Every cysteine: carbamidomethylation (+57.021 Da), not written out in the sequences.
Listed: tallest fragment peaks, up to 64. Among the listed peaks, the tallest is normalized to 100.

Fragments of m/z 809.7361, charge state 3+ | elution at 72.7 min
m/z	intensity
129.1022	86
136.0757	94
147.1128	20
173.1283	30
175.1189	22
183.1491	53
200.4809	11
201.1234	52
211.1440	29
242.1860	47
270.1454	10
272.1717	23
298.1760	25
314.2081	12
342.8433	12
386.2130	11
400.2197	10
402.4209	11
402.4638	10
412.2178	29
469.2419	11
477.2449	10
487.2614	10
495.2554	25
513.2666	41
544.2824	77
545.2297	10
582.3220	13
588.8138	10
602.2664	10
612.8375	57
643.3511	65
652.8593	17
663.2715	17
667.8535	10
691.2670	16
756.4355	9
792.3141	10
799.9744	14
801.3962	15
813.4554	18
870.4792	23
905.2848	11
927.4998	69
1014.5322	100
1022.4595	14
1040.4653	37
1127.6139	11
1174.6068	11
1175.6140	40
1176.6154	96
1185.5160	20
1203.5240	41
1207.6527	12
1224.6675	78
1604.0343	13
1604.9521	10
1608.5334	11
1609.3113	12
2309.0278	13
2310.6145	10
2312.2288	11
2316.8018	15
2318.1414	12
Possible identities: {"TPAAATPGGN(+0.98)GSGYPLSGGGLVGTNPR": "good"}
Modified residues: deamidation on N10; Calculated monoisotopic mass: 2426.1826 Da; Mass error: +1.6 ppm; Matched intensity: 63%; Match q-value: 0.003; Protein: Predicted transcriptional regulator (A0A0F7SVQ9); Protein positions: 347-373; Species: Phaffia rhodozyma; Precursor neutral mass: 2426.186 Da; Order not shown by the fragments: T1-A3, P7-G13
Peak annotations: 136.0757 is Y immonium, 173.1283 is internal LS-CO, 175.1189 is y_1+, 183.1491 is internal PL-CO, 201.1234 is internal LS, 211.1440 is internal PL, 270.1454 is b_3+, 272.1717 is y_2+, 298.1760 is internal PLS, 386.2130 is y_3+, 412.2178 is b_5+, 469.2419 is internal PLSGGG, 487.2614 is y_4+, 495.2554 is b_6-H2O+, 513.2666 is b_6+, 544.2824 is y_5+, 612.8375 is y_13++, 643.3511 is y_6+, 756.4355 is y_7+, 813.4554 is y_8+, 870.4792 is y_9+, 927.4998 is y_10+, 1014.5322 is y_11+, 1022.4595 is b_13-H2O+, 1040.4653 is b_13+, 1127.6139 is y_12+, 1185.5160 is b_14-H2O+, 1203.5240 is b_14+, 1224.6675 is y_13+

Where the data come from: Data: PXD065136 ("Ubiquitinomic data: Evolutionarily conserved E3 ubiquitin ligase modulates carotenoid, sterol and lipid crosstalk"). Derived from Phaffia rhodozyma. The sample: strain: CBS 6938; genotype: wild type; material: cells; time: 12 h culture; extract: K-ε-GG ubiquitin remnant peptide enrichment. The protein sample was treated with trypsin for digestion. The fragmentation method was HCD, and the measurements were made on Q Exactive HF-X.